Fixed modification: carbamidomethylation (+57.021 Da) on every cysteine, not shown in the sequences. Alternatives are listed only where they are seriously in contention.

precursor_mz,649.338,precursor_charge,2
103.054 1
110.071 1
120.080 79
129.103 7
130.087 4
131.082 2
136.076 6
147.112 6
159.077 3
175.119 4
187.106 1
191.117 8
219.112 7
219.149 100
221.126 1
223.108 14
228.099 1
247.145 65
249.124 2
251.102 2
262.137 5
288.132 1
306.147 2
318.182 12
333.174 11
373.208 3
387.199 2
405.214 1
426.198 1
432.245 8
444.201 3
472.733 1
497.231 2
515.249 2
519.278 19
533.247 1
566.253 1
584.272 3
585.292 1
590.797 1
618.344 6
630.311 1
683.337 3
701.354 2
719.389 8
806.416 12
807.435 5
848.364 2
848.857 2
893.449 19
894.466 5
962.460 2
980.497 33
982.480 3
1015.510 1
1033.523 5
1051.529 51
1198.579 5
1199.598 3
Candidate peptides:
1. VFASSSTVSVADK (99%)
Modified residues: none
Formula: C56H92N14O21
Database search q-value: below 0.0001
Neutral mass: 1296.661 Da
Order taken from the database: none
Peak identities: {"y1": 147.112, "y2": 262.137, "y3": 333.174, "y4": 432.245, "y5": 519.278, "y6": 618.344, "y7": 719.389, "y8": 806.416, "y9": 893.449, "y10": 980.497, "y11": 1051.529, "y12": 1198.579, "b2": 247.145, "b3": 318.182, "b4": 405.214, "y1-H2O": 129.103, "y1-NH3": 130.087, "y10-H2O": 962.460, "y11-H2O": 1033.523, "y12-H2O(2+)": 590.797, "b4-H2O": 387.199, "a2": 219.149, "int AS-CO": 131.082, "int AS": 159.077, "int VS": 187.106, "int FA-CO": 191.117, "int FA": 219.112, "F immonium": 120.080}

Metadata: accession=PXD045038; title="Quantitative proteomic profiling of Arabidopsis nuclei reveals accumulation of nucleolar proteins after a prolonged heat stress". The biological material was derived from Arabidopsis thaliana. The sample: strain: Col-0; material: seedling nuclei; time: 15-day-old seedlings; medium: MS medium with 1% sucrose; extract: nuclear protein extract. Proteins were digested with trypsin. Acquisition was done on Q Exactive Plus.